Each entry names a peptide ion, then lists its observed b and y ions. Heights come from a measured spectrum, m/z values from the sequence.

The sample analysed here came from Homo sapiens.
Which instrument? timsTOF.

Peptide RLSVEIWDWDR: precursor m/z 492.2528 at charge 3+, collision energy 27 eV
mass=290.146, height=100 [y2]
mass=456.293, height=53 [b4]
mass=476.225, height=51 [y3]
mass=585.336, height=98 [b5]
mass=591.252, height=33 [y4]
mass=593.306, height=53 [b9++]
mass=603.283, height=65 [y9++]
mass=698.420, height=87 [b6]
mass=777.331, height=47 [y5]
mass=890.416, height=49 [y6]

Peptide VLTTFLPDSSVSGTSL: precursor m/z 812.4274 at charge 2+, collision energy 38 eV
mass=213.160, height=23 [b2]
mass=219.134, height=42 [y2]
mass=314.207, height=29 [b3]
mass=320.182, height=27 [y3]
mass=377.203, height=33 [y4]
mass=415.255, height=23 [b4]
mass=464.235, height=25 [y5]
mass=562.324, height=100 [b5]
mass=563.304, height=24 [y6]
mass=650.336, height=25 [y7]
mass=675.408, height=31 [b6]
mass=737.368, height=13 [y8]
mass=772.460, height=37 [b7]
mass=852.395, height=31 [y9]
mass=887.487, height=15 [b8]
mass=949.447, height=67 [y10]
mass=974.519, height=28 [b9]
mass=1061.551, height=31 [b10]
mass=1062.531, height=22 [y11]
mass=1160.620, height=17 [b11]
mass=1209.600, height=13 [y12]
mass=1247.652, height=10 [b12]
mass=1304.673, height=11 [b13]
mass=1405.721, height=10 [b14]

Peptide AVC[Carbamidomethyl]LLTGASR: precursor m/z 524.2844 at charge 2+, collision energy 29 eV
mass=262.151, height=13 [y2]
mass=331.143, height=48 [b3]
mass=333.188, height=23 [y3]
mass=390.210, height=39 [y4]
mass=444.228, height=42 [b4]
mass=491.257, height=73 [y5]
mass=557.312, height=22 [b5]
mass=604.341, height=100 [y6]
mass=658.359, height=22 [b6]
mass=717.425, height=68 [y7]
mass=786.418, height=14 [b8]
mass=873.450, height=18 [b9]
mass=877.456, height=70 [y8]
mass=976.524, height=19 [y9]

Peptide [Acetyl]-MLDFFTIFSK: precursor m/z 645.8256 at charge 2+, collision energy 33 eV
mass=381.213, height=71 [y3]
mass=402.169, height=54 [b3]
mass=494.297, height=37 [y4]
mass=549.238, height=44 [b4]
mass=595.345, height=100 [y5]
mass=742.413, height=63 [y6]
mass=889.482, height=60 [y7]
mass=1004.509, height=39 [y8]
mass=1117.593, height=29 [y9]

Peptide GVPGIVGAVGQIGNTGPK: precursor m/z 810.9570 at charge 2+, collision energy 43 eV
mass=244.166, height=53 [y2]
mass=424.255, height=35 [b5]
mass=516.278, height=32 [y5]
mass=523.324, height=43 [b6]
mass=573.299, height=100 [y6]
mass=580.345, height=52 [b7]
mass=651.382, height=25 [b8]
mass=686.383, height=41 [y7]
mass=750.451, height=19 [b9]
mass=807.472, height=31 [b10]
mass=814.442, height=33 [y8]
mass=871.463, height=89 [y9]
mass=970.532, height=58 [y10]
mass=1041.569, height=16 [y11]
mass=1048.615, height=27 [b12]
mass=1098.590, height=41 [y12]
mass=1197.659, height=25 [y13]
mass=1367.764, height=14 [y15]

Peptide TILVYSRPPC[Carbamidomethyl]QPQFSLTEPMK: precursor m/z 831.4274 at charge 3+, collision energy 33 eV
mass=215.139, height=56 [b2]
mass=328.223, height=100 [b3]
mass=427.292, height=35 [b4]
mass=590.355, height=42 [b5]
mass=605.296, height=67 [y5]
mass=677.387, height=81 [b6]
mass=718.380, height=29 [y6]
mass=781.871, height=33 [y13++]
mass=805.412, height=47 [y7]
mass=830.397, height=61 [y14++]
mass=833.488, height=41 [b7]
mass=951.964, height=37 [y16++]
mass=952.481, height=55 [y8]
mass=1033.495, height=62 [y17++]
mass=1083.030, height=58 [y18++]
mass=1139.572, height=22 [y19++]

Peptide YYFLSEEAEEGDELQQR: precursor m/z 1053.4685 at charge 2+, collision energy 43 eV
mass=474.202, height=100 [b3]
mass=803.361, height=83 [b6]
mass=974.454, height=72 [y8]
mass=1003.441, height=64 [b8]
mass=1103.496, height=83 [y9]
mass=1261.526, height=50 [b10]
mass=1303.576, height=71 [y11]

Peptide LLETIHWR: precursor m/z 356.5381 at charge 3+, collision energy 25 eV
mass=361.198, height=100 [y2]
mass=498.257, height=91 [y3]
mass=611.341, height=97 [y4]
mass=712.389, height=58 [y5]
mass=841.432, height=68 [y6]